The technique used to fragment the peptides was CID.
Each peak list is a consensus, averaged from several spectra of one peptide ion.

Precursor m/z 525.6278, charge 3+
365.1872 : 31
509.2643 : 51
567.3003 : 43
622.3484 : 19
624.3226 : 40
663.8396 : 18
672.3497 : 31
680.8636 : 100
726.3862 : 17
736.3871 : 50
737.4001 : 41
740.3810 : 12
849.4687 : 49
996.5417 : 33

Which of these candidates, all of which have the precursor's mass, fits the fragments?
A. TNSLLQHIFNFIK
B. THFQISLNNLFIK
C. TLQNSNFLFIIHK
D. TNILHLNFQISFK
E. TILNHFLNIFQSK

E

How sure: high, 99%
Peak identities:
- y4, 509.2643
- y5, 622.3484
- y6, 736.3871
- y7, 849.4687
- y8, 996.5417
- y9 2+, 567.3003
- y10 2+, 624.3226
- y11 2+, 680.8636
- y12 2+, 737.4001
- b6, 726.3862
- y11-NH3 2+, 672.3497
- int LNH, 365.1872